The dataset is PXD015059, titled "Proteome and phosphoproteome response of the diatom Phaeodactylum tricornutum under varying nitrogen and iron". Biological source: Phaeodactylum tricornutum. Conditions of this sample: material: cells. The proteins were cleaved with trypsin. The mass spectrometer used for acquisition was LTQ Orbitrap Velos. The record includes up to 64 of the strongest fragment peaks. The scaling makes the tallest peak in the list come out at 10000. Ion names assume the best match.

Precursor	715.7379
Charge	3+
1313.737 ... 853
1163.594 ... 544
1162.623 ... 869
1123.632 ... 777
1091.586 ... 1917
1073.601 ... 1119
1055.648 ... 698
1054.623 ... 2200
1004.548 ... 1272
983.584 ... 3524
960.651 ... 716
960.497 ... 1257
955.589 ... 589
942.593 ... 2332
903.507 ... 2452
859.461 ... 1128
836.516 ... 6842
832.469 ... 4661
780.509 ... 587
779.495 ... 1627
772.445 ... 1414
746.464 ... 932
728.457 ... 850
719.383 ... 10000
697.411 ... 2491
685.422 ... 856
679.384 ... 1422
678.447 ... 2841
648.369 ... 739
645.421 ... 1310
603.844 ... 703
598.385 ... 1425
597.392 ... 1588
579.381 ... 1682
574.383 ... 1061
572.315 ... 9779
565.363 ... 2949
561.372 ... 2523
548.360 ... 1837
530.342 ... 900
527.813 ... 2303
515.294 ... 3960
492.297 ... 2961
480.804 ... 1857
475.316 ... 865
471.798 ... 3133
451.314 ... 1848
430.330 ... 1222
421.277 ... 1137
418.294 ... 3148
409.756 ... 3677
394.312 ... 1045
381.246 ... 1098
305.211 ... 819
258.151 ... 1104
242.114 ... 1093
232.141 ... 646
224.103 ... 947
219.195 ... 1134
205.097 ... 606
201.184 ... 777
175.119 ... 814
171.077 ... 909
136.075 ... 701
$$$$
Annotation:
- y1, 175.119
- int GF, 205.097
- int GPS-H2O, 224.103
- y2, 232.141
- int GPS, 242.114
- y5^2+, 258.151
- whole tag, 305.211
- b1, 418.294
- y5, 515.294
- b2, 565.363
- y6, 572.315
- b3, 678.447
- y7, 719.383
- b4, 779.495
- y8, 832.469
- b5, 836.516
- y9, 903.507
- a6, 955.589
- b6, 983.584
- y10, 1004.548
- b7, 1054.623
- y11, 1091.586
- b8-H2O, 1123.632
- y12, 1162.623
- b10, 1313.737
Plausible peptides:
- (itraq8)-LFLTGFASTALFGPSVGR - 99%
Protein: Molybdate-anion transporter (PTTT1_LOCUS47994, A0A8J9T5L7)
Protein positions: 201-218
Taxon: Phaeodactylum tricornutum